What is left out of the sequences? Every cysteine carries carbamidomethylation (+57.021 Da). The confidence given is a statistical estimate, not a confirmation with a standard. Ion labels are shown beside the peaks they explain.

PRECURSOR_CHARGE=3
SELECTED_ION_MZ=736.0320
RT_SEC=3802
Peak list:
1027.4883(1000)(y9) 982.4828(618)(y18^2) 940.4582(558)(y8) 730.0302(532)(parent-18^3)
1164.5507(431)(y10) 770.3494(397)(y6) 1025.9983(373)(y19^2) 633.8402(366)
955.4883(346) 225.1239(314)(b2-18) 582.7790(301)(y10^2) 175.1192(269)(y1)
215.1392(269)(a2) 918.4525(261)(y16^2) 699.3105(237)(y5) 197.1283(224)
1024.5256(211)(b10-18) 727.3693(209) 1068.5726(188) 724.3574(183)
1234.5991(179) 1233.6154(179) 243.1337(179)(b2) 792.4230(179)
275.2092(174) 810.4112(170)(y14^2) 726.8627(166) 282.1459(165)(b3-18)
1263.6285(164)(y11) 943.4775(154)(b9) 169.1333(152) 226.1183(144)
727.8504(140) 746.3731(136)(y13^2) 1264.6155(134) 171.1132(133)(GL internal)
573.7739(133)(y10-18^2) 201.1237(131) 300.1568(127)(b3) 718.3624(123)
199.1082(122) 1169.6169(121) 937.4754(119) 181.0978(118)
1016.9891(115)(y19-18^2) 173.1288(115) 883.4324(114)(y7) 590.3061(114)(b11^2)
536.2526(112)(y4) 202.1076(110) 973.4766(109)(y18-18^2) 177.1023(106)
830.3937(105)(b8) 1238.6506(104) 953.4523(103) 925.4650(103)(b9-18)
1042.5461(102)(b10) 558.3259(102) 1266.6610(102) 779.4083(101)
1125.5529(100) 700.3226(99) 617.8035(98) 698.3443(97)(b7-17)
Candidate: [+42.0106]-ISGASEKDIVHSGLAYTMER
P(correct): 80%
Runners-up: none of these - 20%
Precursor neutral mass: 2205.074 Da

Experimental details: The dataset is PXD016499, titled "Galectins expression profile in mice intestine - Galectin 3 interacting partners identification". Taxonomy: Mus musculus. Peptides were generated by digestion with trypsin. The fragments were produced by HCD.